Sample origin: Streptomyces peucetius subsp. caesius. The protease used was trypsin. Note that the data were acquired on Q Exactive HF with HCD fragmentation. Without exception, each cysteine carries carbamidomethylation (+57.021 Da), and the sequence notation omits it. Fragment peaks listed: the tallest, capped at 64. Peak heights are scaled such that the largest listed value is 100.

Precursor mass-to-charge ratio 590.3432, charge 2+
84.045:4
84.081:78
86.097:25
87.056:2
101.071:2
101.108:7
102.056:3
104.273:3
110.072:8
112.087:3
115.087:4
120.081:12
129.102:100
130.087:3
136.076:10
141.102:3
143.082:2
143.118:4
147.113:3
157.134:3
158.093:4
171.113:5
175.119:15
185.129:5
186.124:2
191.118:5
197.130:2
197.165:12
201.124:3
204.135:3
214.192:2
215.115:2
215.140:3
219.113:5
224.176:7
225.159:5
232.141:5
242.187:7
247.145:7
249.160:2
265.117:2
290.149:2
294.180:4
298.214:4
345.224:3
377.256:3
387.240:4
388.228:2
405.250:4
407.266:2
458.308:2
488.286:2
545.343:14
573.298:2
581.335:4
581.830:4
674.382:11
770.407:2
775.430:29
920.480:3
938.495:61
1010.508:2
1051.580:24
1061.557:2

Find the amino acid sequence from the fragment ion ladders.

The precursor at m/z 590.3432, charge 2+, has a neutral mass of 1178.672 Da.

Take water plus a proton (19.018) as the start and read the y series from the C-terminus:
y1 175.119: +156.101 = R
y2 232.141: +57.022 = G
y3 345.224: +113.083 = L/I
y4 458.308: +113.084 = L/I
y5 545.343: +87.035 = S
y6 674.382: +129.039 = E
y7 775.430: +101.048 = T
y8 938.495: +163.065 = Y
y9 1051.580: +113.085 = L/I
Gap between the last y ion and the whole peptide (MH+): 128.10 = K

b ladder, starting at 1.007 for a proton, read from the N-terminus:
b2 242.187: +241.180 = a gap that may be K + L/I (this step gives no order)
b3 405.250: +163.063 = Y

Match = KLYTESLIGR, mass (calc.) = 1178.666 Da. The steps do not tell L from I, so the letters chosen there are not shown by the ladders.

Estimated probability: 0.99
Explained peaks: y1 (175.119); y2 (232.141); y3 (345.224); y4 (458.308); y5 (545.343); y6 (674.382); y7 (775.430); y8 (938.495); y9 (1051.580); b2 (242.187); b3 (405.250); y1-NH3 (158.093); y2-NH3 (215.115); y8-H2O (920.480); b2-H2O (224.176); b2-NH3 (225.159); b3-H2O (387.240); b3-NH3 (388.228); b4-H2O (488.286); a1 (101.108); a2 (214.192); a3 (377.256); prec-H2O 2+ (581.335); prec-NH3 2+ (581.830); internal IG-CO (143.118); internal IG (171.113); internal SL (201.124); internal YT (265.117); imm(E-H2O) (84.045); imm(K-NH3) (84.081); imm(L/I) (86.097); imm(E) (102.056); imm(R-NH3) (112.087); imm(Y) (136.076)